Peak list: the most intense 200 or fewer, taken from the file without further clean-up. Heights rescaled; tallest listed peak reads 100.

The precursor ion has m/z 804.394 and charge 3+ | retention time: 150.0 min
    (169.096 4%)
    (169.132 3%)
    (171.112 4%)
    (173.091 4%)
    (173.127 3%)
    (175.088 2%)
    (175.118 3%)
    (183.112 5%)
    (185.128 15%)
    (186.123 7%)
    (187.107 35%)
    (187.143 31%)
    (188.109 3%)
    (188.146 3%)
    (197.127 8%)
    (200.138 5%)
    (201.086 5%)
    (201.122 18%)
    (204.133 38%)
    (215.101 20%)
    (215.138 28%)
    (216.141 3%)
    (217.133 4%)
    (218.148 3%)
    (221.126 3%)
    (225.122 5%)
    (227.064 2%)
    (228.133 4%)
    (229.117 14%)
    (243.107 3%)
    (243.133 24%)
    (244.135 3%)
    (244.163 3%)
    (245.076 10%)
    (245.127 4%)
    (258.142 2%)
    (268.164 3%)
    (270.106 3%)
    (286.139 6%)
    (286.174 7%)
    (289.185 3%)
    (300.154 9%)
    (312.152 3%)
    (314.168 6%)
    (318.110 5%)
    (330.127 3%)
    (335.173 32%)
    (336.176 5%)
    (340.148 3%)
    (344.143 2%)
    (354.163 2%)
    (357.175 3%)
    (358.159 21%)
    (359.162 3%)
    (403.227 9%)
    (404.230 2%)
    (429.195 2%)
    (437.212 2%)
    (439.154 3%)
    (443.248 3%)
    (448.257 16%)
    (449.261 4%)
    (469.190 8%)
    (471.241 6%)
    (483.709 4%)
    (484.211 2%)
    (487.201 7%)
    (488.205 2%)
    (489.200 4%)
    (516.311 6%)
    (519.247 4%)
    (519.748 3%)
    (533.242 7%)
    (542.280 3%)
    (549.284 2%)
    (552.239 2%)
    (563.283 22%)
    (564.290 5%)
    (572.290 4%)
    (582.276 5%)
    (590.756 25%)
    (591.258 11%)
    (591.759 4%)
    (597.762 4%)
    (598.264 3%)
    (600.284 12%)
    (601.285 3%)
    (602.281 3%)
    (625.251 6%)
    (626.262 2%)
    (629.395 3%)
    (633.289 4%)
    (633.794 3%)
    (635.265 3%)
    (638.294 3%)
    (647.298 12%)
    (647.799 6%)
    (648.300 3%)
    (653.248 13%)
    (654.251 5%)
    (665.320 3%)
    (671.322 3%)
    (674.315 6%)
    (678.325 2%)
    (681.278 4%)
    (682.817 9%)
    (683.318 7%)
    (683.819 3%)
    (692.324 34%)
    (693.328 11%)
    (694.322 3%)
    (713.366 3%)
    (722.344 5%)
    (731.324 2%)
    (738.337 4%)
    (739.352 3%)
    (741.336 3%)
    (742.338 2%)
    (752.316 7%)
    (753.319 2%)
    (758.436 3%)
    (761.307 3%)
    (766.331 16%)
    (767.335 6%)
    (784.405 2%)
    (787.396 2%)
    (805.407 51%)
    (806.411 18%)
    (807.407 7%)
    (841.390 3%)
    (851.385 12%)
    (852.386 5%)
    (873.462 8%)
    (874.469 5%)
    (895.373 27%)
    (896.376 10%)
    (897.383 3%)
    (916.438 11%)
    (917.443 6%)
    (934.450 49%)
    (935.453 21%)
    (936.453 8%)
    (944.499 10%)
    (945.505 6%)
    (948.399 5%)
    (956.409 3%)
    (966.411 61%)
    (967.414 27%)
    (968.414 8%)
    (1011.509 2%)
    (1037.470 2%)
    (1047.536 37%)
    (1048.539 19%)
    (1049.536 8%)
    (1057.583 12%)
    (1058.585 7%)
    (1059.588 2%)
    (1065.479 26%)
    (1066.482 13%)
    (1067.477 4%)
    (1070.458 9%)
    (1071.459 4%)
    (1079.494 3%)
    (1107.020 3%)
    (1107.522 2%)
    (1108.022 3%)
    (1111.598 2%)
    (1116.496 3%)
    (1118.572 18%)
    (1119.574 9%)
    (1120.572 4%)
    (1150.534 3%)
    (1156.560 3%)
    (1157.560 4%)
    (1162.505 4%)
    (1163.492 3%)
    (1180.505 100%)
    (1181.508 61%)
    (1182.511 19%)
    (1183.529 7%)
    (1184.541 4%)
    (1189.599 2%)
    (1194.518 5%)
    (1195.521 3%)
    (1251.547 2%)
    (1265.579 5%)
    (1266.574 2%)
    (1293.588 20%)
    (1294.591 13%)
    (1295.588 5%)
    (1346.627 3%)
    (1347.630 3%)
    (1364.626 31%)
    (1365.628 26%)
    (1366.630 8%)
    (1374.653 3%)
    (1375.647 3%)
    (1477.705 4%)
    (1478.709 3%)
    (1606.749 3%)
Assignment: DVDEGHLEAVDLALELEDLMGK
Probability correct: 0.99
Alternatives: n/a
Modified residues: none
Chemical formula: C103H167N25O39S
Theoretical neutral mass: 2410.1574 Da
Bonds covered: 17 of 21
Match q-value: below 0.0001
From protein: Keratin, type II cytoskeletal 8 (LOC115577207, A0A671WU88)
Interpreted peaks:
204.133 y2+ +GK
335.173 y3+ +M
448.257 y4+ +L
563.283 y5+ +D
692.324 y6+ +E
934.450 y8+ +EL
1047.536 y9+ +L
1118.572 y10+ +A
215.101 b2+ +DV
330.127 b3+ +D
653.248 b6+ +EGH
766.331 b7+ +L
895.373 b8+ +E
966.411 b9+ +A
483.709 b9++
1065.479 b10+ +V
533.242 b10++
1180.505 b11+ +D
590.756 b11++
1293.588 b12+ +L
647.298 b12++
1364.626 b13+ +A
682.817 b13++
1477.705 b14+ +L
739.352 b14++
1606.749 b15+ +E
186.123 y2-H2O+
674.315 y6-H2O+
787.396 y7-H2O+
916.438 y8-H2O+
948.399 b9-H2O+
1162.505 b11-H2O+
638.294 b12-H2O++
187.107 a2+
625.251 a6+
738.337 a7+
171.112 internal-AV
173.091 internal-EA-CO
185.128 internal-LA
201.086 internal-EA
201.122 internal-DL-CO
215.138 internal-LE-CO
225.122 internal-LE-H2O
227.064 internal-DE-H2O
229.117 internal-DL
243.133 internal-LE
245.076 internal-DE
286.139 internal-AVD
300.154 internal-EAV
314.168 internal-LEA
340.148 internal-LED-H2O
344.143 internal-VDE
358.159 internal-LED
437.212 internal-EGHL
439.154 internal-DEGH
471.241 internal-LEDL
487.201 internal-ELED
489.200 internal-EDLM
188.109 a2+ iso1
216.141 internal-LE-CO iso1
244.135 internal-LE iso1
336.176 y3+ iso1
359.162 internal-LED iso1
449.261 y4+ iso1
484.211 b9++ iso1
488.205 internal-ELED iso1
564.290 y5+ iso1
591.258 b11++ iso1
591.759 b11++ iso2
647.799 b12++ iso1
648.300 b12++ iso2
654.251 b6+ iso1
683.318 b13++ iso1
683.819 b13++ iso2
693.328 y6+ iso1
767.335 b7+ iso1
896.376 b8+ iso1
897.383 b8+ iso2
917.443 y8-H2O+ iso1
935.453 y8+ iso1
936.453 y8+ iso2
967.414 b9+ iso1
968.414 b9+ iso2
1048.539 y9+ iso1
1049.536 y9+ iso2
1066.482 b10+ iso1
1067.477 b10+ iso2
1119.574 y10+ iso1
1120.572 y10+ iso2
1181.508 b11+ iso1
1182.511 b11+ iso2
1294.591 b12+ iso1
1295.588 b12+ iso2
1365.628 b13+ iso1
1366.630 b13+ iso2
1478.709 b14+ iso1

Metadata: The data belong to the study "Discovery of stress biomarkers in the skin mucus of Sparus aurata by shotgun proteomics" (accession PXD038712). Sample from Sparus aurata. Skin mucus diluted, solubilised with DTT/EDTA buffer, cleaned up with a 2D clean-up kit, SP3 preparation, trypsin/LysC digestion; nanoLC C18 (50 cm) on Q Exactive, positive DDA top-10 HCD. The sample: material: skin mucus; treatment: repeated net-handling. Proteins were digested with trypsin. Run on Q Exactive.